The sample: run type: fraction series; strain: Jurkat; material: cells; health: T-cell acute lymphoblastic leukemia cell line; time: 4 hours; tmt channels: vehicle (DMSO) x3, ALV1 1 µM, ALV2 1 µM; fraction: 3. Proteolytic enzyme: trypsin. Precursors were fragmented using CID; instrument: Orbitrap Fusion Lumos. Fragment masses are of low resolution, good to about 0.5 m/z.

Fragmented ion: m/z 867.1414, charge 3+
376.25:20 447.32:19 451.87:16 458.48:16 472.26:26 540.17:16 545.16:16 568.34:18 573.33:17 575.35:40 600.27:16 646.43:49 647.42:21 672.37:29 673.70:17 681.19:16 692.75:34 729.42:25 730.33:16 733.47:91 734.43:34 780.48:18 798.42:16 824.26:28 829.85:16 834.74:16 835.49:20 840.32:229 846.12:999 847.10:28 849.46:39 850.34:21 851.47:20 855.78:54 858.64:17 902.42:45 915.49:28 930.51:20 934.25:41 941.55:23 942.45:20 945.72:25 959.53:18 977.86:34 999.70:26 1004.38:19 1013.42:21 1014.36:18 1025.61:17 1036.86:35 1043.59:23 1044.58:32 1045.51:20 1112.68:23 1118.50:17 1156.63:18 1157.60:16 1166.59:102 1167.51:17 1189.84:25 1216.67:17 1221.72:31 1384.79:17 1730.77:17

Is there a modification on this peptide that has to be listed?
Yes. The peptide carries the following: a TMT 6/10/11-plex tag on the N-terminus, oxidation on M12 and a TMT 6/10/11-plex tag on K19.

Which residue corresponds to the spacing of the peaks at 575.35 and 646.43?
Gap 71.08: alanine (A), residue mass 71.04.

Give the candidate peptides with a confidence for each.
(+229.16)-LETVGWQLNLQM(+15.99)AHSAQAK(+229.16) (99%)

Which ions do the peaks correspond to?
376.25 [y1] | 472.26 [b2] | 573.33 [b3] | 575.35 [y3] | 646.43 [y4] | 647.42 [y4 iso1] | 672.37 [b4] | 729.42 [b5] | 733.47 [y5] | 734.43 [y5 iso1] | 915.49 [b6] | 934.25 [b14^2] | 941.55 [y7] | 1043.59 [b7] | 1112.68 [b18^2]

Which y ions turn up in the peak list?
y1, y3, y4, y5 and y7.